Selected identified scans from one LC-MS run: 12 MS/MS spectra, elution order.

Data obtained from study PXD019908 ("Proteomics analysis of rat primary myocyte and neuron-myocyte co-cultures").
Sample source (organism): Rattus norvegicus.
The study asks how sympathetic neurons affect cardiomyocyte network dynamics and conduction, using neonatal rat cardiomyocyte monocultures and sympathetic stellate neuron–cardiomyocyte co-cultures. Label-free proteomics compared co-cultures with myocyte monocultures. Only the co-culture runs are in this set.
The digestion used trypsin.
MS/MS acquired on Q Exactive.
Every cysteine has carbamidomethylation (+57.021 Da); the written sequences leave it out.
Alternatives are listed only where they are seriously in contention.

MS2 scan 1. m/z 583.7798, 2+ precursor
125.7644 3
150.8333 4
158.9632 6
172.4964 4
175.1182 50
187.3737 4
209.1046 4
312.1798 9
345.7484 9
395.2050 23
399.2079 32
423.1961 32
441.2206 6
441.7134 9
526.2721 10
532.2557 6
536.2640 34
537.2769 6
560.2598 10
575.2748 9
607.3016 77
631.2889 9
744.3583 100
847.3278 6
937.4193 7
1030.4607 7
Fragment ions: {"y(1) +R": 175.12, "y(2) +H": 312.18, "y(3) +S": 399.21, "y(4) +H": 536.26, "y(5) +A": 607.30, "y(6) +H": 744.36, "y(7)++ +H": 441.22, "y(9)++ +GL": 526.27, "b(4)": 423.20, "b(5) +H": 560.26, "b(6) +A": 631.29, "a(4)": 395.21, "prec-NH3++": 575.27}
Candidate: DGLHHAHSHR
Confidence: 99%
Runners-up: none close

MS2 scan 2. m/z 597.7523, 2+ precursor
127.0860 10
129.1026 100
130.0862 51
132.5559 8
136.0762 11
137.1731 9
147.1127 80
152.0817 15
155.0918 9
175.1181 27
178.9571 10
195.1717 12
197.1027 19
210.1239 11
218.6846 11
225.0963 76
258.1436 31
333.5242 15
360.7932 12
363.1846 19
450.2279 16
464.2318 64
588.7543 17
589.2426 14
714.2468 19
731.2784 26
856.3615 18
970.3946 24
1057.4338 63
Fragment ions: {"y(1) +K": 147.11, "y(3) +SE": 363.18, "y(4) +T": 464.23, "y(7) +NYD": 856.36, "y(8) +N": 970.39, "y(9) +S": 1057.43, "b(2) +HS": 225.10, "y(1)-H2O": 129.10, "y(1)-NH3": 130.09, "y(2)-H2O": 258.14, "b(6)-NH3": 714.25, "a(2)": 197.10, "prec-NH3++": 589.24, "Y immonium": 136.08}
Candidate: HSNNYDTSEK
Confidence: 99%
Runners-up: none close

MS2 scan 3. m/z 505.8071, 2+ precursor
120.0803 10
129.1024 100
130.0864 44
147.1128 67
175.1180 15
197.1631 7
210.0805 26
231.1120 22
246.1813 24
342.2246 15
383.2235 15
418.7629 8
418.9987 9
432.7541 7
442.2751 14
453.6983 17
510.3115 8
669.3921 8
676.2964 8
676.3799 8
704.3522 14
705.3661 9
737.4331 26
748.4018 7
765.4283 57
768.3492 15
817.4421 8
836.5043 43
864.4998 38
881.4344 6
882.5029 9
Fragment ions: {"y(1) +K": 147.11, "y(2) +V": 246.18, "y(7)": 669.39, "y(9) +GR": 882.50, "b(3) +KGR": 342.22, "b(5) +PA": 510.31, "b(8) +PSA": 765.43, "b(8)++": 383.22, "b(9) +V": 864.50, "b(9)++": 432.75, "y(1)-H2O": 129.10, "y(1)-NH3": 130.09, "b(7)-H2O": 676.38, "b(8)-NH3": 748.40, "a(9)": 836.50}
Candidate: KGRPAPSAVK
Confidence: 99%
Runners-up: none close

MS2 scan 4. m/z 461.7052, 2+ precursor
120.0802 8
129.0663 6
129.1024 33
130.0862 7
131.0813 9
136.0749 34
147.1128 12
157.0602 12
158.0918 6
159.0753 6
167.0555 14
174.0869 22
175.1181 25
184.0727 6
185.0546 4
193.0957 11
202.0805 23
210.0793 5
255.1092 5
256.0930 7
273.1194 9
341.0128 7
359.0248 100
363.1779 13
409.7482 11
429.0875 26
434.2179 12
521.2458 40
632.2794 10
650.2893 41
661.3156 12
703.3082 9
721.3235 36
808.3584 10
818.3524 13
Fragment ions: {"y(1) +R": 175.12, "y(3) +GM": 363.18, "y(4) +A": 434.22, "y(5) +S": 521.25, "y(6) +E": 650.29, "y(7) +A": 721.32, "y(8) +S": 808.36, "b(2) +NS": 202.08, "b(3) +A": 273.12, "y(1)-NH3": 158.09, "y(6)-H2O": 632.28, "y(7)-H2O": 703.31, "b(2)-H2O": 184.07, "b(2)-NH3": 185.05, "b(3)-H2O": 255.11, "b(3)-NH3": 256.09, "a(2)": 174.09, "internal AG": 129.07, "internal SA-CO": 131.08, "internal SA": 159.08}
Candidate: NSAESAGMR
Confidence: 99%
Runners-up: none close

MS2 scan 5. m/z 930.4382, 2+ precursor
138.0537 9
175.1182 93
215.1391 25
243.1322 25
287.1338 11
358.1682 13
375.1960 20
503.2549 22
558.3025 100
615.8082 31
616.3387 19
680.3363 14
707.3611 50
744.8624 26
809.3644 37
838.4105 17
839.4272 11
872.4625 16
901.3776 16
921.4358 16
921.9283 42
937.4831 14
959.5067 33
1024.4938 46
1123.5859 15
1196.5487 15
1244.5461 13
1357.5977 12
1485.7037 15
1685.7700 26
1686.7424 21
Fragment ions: {"y(1) +R": 175.12, "y(3) +AE": 375.20, "y(4) +Q": 503.25, "y(5) +L": 616.34, "y(7) +QQ": 872.46, "y(8) +S": 959.51, "y(9)++ +R": 558.30, "y(10)++ +D": 615.81, "y(11)++ +E": 680.34, "y(12)++ +E": 744.86, "y(13)++ +E": 809.36, "b(2) +LE": 243.13, "b(7)": 901.38, "b(10) +SQQ": 1244.55, "b(11) +L": 1357.60, "b(12) +Q": 1485.70, "b(14) +AE": 1685.77, "y(2)-NH3": 287.13, "y(3)-NH3": 358.17, "a(2)": 215.14, "prec-H2O++": 921.44, "prec-NH3++": 921.93}
Candidate: LEEEEDRSQQLQAER
Confidence: 99%
Runners-up: none close

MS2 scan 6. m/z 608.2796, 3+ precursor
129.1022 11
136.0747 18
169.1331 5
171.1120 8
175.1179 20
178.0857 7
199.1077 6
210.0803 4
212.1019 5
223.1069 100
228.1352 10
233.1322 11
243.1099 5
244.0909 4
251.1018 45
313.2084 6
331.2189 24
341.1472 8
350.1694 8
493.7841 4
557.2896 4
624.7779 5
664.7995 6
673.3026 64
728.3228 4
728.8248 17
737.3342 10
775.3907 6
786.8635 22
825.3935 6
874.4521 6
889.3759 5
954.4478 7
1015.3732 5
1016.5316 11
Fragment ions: {"y(1) +R": 175.12, "y(2) +R": 331.22, "y(9)++": 624.78, "y(10)++ +P": 673.30, "y(11)++ +Q": 737.33, "y(12)++ +V": 786.86, "b(2) +SY": 251.10, "b(3) +V": 350.17, "y(2)-H2O": 313.21, "y(6)-NH3": 889.38, "y(11)-H2O++": 728.32, "y(11)-NH3++": 728.82, "a(2)": 223.11, "internal PN": 212.10, "internal VQ": 228.14, "internal NE": 244.09, "Y immonium": 136.07}
Candidate: SYVQPNEVCNWDRR
Confidence: 90%
Runners-up: none close

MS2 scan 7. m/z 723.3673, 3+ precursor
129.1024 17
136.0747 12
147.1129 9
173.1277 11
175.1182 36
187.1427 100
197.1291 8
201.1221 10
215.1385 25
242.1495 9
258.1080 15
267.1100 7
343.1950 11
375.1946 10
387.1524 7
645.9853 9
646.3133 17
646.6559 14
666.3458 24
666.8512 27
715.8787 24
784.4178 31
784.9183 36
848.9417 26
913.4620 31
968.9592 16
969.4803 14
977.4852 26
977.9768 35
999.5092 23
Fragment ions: {"y(1) +R": 175.12, "y(3) +AE": 375.19, "y(11)++": 666.35, "y(12)++ +V": 715.88, "y(13)++ +H": 784.42, "y(14)++ +E": 848.94, "y(15)++ +E": 913.46, "y(16)++ +Q": 977.49, "b(2) +TL": 215.14, "b(3) +Q": 343.20, "y(16)-NH3++": 968.96, "b(2)-H2O": 197.13, "a(2)": 187.14, "internal VT-CO": 173.13, "internal VT": 201.12, "internal LQ": 242.15, "internal QE": 258.11, "internal EH": 267.11, "internal QEE": 387.15, "y(11)++ M+1": 666.85, "y(13)++ M+1": 784.92}
Candidate: TLQEEHVTVTQLREEAER
Confidence: 90%
Runners-up: none close

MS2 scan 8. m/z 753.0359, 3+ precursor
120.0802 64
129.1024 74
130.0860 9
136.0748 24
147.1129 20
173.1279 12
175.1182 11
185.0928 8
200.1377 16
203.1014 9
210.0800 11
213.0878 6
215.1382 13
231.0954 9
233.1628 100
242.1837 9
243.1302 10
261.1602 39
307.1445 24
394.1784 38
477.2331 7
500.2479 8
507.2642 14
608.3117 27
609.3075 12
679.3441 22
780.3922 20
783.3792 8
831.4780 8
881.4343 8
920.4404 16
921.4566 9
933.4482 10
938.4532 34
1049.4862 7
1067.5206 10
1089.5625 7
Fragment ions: {"y(1) +K": 147.11, "y(2) +C": 307.14, "y(3) +S": 394.18, "y(4) +L": 507.26, "y(5) +T": 608.31, "y(6) +A": 679.34, "y(7) +T": 780.39, "y(8) +T": 881.43, "y(9) +G": 938.45, "y(10) +E": 1067.52, "b(2) +FI": 261.16, "b(4) +ES": 477.23, "b(10)": 1089.56, "y(1)-H2O": 129.10, "y(1)-NH3": 130.09, "y(9)-H2O": 920.44, "y(10)-H2O": 1049.49, "a(2)": 233.16, "internal TT-H2O": 185.09, "internal TT": 203.10, "internal TL": 215.14, "F immonium": 120.08}
Candidate: FIESLKNEGATEGTTATLSCK
Confidence: 99%
Runners-up: none close

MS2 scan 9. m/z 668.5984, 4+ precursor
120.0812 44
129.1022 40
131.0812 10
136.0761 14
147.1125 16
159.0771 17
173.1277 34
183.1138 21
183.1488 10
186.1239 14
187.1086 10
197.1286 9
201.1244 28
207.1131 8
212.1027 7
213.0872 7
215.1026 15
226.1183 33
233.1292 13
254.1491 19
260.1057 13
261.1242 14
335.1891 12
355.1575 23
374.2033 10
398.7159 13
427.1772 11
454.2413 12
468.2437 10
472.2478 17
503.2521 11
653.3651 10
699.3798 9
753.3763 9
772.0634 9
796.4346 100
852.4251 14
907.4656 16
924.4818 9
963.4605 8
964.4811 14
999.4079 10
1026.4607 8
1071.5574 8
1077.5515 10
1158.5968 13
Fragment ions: {"y(1) +K": 147.11, "y(3) +ST": 335.19, "y(4) +H": 472.25, "y(6) +NL": 699.38, "y(7) +P": 796.43, "y(7)++": 398.72, "y(8) +Q": 924.48, "y(9) +F": 1071.56, "y(10) +S": 1158.60, "b(2) +LS": 201.12, "y(1)-H2O": 129.10, "y(4)-H2O": 454.24, "y(8)-NH3": 907.47, "b(2)-H2O": 183.11, "b(3)-H2O": 254.15, "a(2)": 173.13, "internal SA-CO": 131.08, "internal SA": 159.08, "internal GK": 186.12, "internal PN": 212.10, "internal PQ": 226.12, "internal PY-CO": 233.13, "internal PY": 261.12, "internal PQEL": 468.24, "internal PYLE": 503.25, "internal PQELGK": 653.37, "F immonium": 120.08, "Y immonium": 136.08}
Candidate: LSASPQELGKPYLESFQPNLHSTK
Confidence: 90%
Runners-up: none close

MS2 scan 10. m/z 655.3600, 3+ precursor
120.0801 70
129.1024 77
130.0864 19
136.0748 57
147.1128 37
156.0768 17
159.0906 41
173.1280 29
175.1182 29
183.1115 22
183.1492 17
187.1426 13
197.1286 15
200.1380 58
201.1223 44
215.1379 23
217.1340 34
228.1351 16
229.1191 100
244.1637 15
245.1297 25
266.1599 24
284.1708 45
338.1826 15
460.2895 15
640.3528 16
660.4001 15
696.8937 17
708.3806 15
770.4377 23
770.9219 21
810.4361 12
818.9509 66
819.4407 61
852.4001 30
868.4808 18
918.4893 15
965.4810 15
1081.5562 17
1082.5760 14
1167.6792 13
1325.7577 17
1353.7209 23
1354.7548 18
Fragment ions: {"y(1) +K": 147.11, "y(2) +H": 284.17, "y(7)": 868.48, "y(11)++": 640.35, "y(12)++ +I": 696.89, "y(13)++ +F": 770.44, "y(14)++ +P": 818.95, "b(2) +ID": 229.12, "y(1)-H2O": 129.10, "y(1)-NH3": 130.09, "y(2)-H2O": 266.16, "y(14)-NH3++": 810.44, "a(2)": 201.12, "F immonium": 120.08, "W immonium": 159.09}
Candidate: IDVPFIGRPTPTVTWHK
Confidence: 99%
Runners-up: none close

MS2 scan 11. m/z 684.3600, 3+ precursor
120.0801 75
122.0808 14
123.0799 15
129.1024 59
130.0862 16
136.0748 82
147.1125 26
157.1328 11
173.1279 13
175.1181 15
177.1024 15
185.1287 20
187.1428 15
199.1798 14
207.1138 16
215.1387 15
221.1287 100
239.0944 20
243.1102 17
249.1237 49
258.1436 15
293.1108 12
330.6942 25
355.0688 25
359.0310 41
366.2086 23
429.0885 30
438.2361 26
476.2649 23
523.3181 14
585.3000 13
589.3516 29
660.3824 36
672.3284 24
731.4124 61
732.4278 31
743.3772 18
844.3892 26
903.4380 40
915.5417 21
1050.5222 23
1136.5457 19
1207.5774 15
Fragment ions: {"y(1) +K": 147.11, "y(3) +YQ": 438.24, "y(4) +F": 585.30, "y(5) +S": 672.33, "y(6) +A": 743.38, "y(9) +YET": 1136.55, "y(10) +A": 1207.58, "b(5)": 476.26, "b(6) +I": 589.35, "b(7) +A": 660.38, "b(7)++": 330.69, "b(8) +A": 731.41, "b(8)++": 366.21, "b(10) +LA": 915.54, "y(1)-H2O": 129.10, "y(1)-NH3": 130.09, "y(2)-NH3": 258.14, "internal IA-CO": 157.13, "internal IA": 185.13, "internal YE": 293.11, "F immonium": 120.08, "Y immonium": 136.07}
Candidate: HAPGLIAALAYETASFYQK
Confidence: 90%
Runners-up: none close

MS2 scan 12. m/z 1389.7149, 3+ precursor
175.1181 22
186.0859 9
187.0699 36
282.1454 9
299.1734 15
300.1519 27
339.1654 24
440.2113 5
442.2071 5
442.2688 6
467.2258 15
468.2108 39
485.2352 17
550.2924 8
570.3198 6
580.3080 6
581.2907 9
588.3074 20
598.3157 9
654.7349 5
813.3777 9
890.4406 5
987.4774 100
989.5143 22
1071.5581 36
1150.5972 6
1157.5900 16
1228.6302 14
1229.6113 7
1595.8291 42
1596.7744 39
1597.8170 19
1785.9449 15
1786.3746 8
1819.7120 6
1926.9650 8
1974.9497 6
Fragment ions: {"y(1) +R": 175.12, "y(4) +FLD": 550.29, "y(7) +PQD": 890.44, "y(8) +P": 987.48, "y(10) +GL": 1157.59, "y(11) +A": 1228.63, "y(15)": 1595.83, "b(2) +QG": 186.09, "b(3) +L": 299.17, "b(5) +GE": 485.24, "b(6) +L": 598.32, "b(3)-NH3": 282.15, "b(4)-NH3": 339.17, "b(5)-H2O": 467.23, "b(5)-NH3": 468.21, "b(6)-H2O": 580.31, "b(6)-NH3": 581.29, "a(6)": 570.32, "internal GE": 187.07, "internal LGE": 300.15}
Candidate: QGLGELPGTVESLQEQVHLLLSQDPAQAAGLPPQDFLDR
Confidence: 90%
Runners-up: none close